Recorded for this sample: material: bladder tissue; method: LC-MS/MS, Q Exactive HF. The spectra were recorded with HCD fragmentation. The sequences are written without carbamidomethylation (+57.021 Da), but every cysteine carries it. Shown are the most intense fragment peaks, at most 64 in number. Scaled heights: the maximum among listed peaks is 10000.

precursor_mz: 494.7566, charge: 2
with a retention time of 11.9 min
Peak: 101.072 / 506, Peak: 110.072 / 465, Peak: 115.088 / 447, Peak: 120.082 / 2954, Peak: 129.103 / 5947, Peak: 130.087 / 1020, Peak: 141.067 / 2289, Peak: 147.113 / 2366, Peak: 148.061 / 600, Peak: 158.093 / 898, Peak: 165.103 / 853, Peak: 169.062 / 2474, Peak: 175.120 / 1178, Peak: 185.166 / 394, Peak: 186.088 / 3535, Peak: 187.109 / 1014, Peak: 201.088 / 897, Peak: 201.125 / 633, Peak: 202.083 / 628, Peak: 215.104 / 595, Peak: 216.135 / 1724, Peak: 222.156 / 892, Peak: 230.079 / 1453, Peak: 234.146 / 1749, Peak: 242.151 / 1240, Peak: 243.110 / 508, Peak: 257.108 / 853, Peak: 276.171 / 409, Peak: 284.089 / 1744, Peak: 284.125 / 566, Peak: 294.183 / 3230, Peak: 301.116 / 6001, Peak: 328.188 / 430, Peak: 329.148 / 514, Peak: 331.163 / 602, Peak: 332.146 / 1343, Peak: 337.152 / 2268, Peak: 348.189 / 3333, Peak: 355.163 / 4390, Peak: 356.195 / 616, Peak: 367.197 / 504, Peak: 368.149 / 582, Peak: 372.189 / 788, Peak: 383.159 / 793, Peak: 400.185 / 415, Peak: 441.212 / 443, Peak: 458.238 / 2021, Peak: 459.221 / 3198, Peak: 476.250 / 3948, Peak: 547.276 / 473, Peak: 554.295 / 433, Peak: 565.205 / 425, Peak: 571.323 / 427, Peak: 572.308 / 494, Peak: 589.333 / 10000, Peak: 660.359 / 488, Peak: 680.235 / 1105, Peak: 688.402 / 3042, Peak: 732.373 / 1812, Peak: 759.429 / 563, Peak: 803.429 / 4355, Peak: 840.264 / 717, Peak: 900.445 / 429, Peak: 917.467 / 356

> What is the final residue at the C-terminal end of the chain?
K (lysine).

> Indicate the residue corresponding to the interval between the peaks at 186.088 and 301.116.
Here the gap is 115.028, a match for aspartate (D) with its residue mass of 115.027.

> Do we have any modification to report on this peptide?
No reportable modification.

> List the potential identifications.
ANDVIQNSK
Match probability: 99%
Runners-up: nothing close

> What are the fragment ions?
147.113 → y1
234.146 → y2
348.189 → y3
476.250 → y4
589.333 → y5
688.402 → y6
803.429 → y7
917.467 → y8
186.088 → b2
301.116 → b3
400.185 → b4
129.103 → y1-18
130.087 → y1-17
216.135 → y2-18
331.163 → y3-17
458.238 → y4-18
459.221 → y4-17
571.323 → y5-18
572.308 → y5-17
900.445 → y8-17
169.062 → b2-17
284.089 → b3-17
383.159 → b4-17
158.093 → a2
372.189 → a4
187.109 → internal-DV-28
202.083 → internal-NS
215.104 → internal-DV
230.079 → internal-ND
242.151 → internal-IQ
243.110 → internal-QN
328.188 → internal-DVI
329.148 → internal-NDV
356.195 → internal-IQN
101.072 → Q immonium

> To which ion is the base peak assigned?
The signal at m/z 589.333 corresponds to y5, namely the last 5 residues (IQNSK), charge 1+.

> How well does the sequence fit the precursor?
Expected m/z 494.7565; deviation +0.1 ppm.